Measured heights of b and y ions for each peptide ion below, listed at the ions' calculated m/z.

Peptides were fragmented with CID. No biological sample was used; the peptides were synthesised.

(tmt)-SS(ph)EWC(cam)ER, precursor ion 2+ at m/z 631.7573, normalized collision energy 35
- 304.162[14%] (y(2))
- 317.202[8%] (b(1))
- 325.639[2%] (y(4)(2+))
- 390.161[2%] (y(5)(2+))
- 464.192[44%] (y(3))
- 473.660[14%] (y(6)(2+))
- 484.201[26%] (b(2))
- 613.243[100%] (b(3))
- 650.271[99%] (y(4))
- 779.314[95%] (y(5))
- 799.323[26%] (b(4))
- 946.312[6%] (y(6))
- 959.353[10%] (b(5))
- 1088.396[26%] (b(6))

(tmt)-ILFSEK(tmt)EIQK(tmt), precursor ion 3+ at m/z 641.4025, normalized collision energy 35
- 343.254[23%] (b(1))
- 376.276[18%] (y(1))
- 456.338[18%] (b(2))
- 504.334[22%] (y(2))
- 552.363[56%] (y(5)(2+))
- 588.873[27%] (b(6)(2+))
- 603.407[12%] (b(3))
- 616.884[6%] (y(6)(2+))
- 617.418[27%] (y(3))
- 653.395[43%] (b(7)(2+))
- 660.400[22%] (y(7)(2+))
- 690.439[5%] (b(4))
- 709.937[28%] (b(8)(2+))
- 733.935[49%] (y(8)(2+))
- 746.461[11%] (y(4))
- 773.966[31%] (b(9)(2+))
- 790.477[100%] (y(9)(2+))
- 819.481[15%] (b(5))
- 1103.719[1%] (y(5))
- 1305.782[1%] (b(7))
- 1319.793[1%] (y(7))
- 1418.866[1%] (b(8))

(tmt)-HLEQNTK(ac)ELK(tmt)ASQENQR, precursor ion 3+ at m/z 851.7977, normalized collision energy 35
- 303.178[3%] (y(2))
- 367.229[31%] (b(1))
- 369.211[1%] (b(4)(2+))
- 381.180[2%] (y(6)(2+))
- 417.220[23%] (y(3))
- 426.232[3%] (b(5)(2+))
- 476.756[3%] (b(6)(2+))
- 480.313[23%] (b(2))
- 546.263[13%] (y(4))
- 595.328[25%] (y(8)(2+))
- 609.356[36%] (b(3))
- 626.330[12%] (b(8)(2+))
- 651.870[65%] (y(9)(2+))
- 674.322[14%] (y(5))
- 682.872[3%] (b(9)(2+))
- 716.391[18%] (y(10)(2+))
- 737.414[30%] (b(4))
- 761.354[31%] (y(6))
- 801.444[37%] (y(11)(2+))
- 832.391[55%] (y(7))
- 861.501[34%] (b(10)(2+))
- 897.020[36%] (b(11)(2+))
- 908.989[13%] (y(13)(2+))
- 940.536[17%] (b(12)(2+))
- 952.505[15%] (b(6))
- 973.019[48%] (y(14)(2+))
- 1004.565[21%] (b(13)(2+))
- 1037.540[64%] (y(15)(2+))
- 1069.086[53%] (b(14)(2+))
- 1094.082[100%] (y(16)(2+))
- 1122.610[6%] (b(7))
- 1126.108[6%] (b(15)(2+))
- 1189.649[46%] (y(8))
- 1251.653[16%] (b(8))
- 1302.733[9%] (y(9))
- 1364.737[9%] (b(9))
- 1431.775[6%] (y(10))

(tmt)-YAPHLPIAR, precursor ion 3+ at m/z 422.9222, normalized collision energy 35
- 228.650[6%] (y(4)(2+))
- 285.192[3%] (y(5)(2+))
- 349.695[100%] (b(4)(2+))
- 359.240[2%] (y(3))
- 406.237[49%] (b(5)(2+))
- 437.767[1%] (y(8)(2+))
- 456.293[99%] (y(4))
- 464.271[5%] (b(2))
- 511.305[1%] (b(7)(2+))
- 561.323[9%] (b(3))
- 569.377[15%] (y(5))
- 698.382[10%] (b(4))
- 811.466[2%] (b(5))

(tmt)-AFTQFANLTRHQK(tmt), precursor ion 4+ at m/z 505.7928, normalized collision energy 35
- 252.671[2%] (y(2)(2+))
- 266.503[8%] (y(4)(3+))
- 301.207[3%] (b(1))
- 321.200[3%] (y(3)(2+))
- 337.880[2%] (y(6)(3+))
- 376.276[13%] (y(1))
- 399.574[18%] (y(8)(3+))
- 448.276[40%] (b(2))
- 449.775[28%] (y(5)(2+))
- 491.283[7%] (y(10)(3+))
- 549.323[18%] (b(3))
- 563.338[100%] (y(7)(2+))
- 598.857[68%] (y(8)(2+))
- 641.393[2%] (y(3))
- 672.391[50%] (y(9)(2+))
- 677.382[45%] (b(4))
- 690.385[3%] (b(10)(2+))
- 736.420[1%] (y(10)(2+))
- 758.915[3%] (b(11)(2+))
- 824.450[6%] (b(5))
- 895.488[2%] (b(6))
- 1009.530[1%] (b(7))